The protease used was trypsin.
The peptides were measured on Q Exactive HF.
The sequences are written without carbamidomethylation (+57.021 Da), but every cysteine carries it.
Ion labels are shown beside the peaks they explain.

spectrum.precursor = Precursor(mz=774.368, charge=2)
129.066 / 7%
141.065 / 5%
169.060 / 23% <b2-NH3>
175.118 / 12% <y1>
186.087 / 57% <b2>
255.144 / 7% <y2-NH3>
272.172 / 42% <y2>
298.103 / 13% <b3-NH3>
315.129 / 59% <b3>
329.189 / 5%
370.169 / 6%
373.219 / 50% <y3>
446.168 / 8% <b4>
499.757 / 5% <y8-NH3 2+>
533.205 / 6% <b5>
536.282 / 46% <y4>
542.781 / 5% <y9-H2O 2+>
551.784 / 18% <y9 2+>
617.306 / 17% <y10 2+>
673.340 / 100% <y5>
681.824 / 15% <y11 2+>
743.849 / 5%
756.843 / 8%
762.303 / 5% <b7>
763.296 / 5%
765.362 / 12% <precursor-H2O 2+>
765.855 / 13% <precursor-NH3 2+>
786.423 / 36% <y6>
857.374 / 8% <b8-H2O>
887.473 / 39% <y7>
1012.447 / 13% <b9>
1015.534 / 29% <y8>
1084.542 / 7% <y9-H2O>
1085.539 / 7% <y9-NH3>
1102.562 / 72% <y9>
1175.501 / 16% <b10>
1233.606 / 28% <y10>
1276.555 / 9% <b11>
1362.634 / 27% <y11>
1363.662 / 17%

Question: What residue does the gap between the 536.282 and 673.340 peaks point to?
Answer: Subtraction gives 137.058, which matches the residue mass of histidine (H) (137.059).

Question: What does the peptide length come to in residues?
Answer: It contains 13 residues.

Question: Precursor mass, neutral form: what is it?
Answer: Using (m/z − 1.00728) × 2, the mass is 1546.721 Da.

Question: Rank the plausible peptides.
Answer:
1. GQEMSQTIHYTPR (high)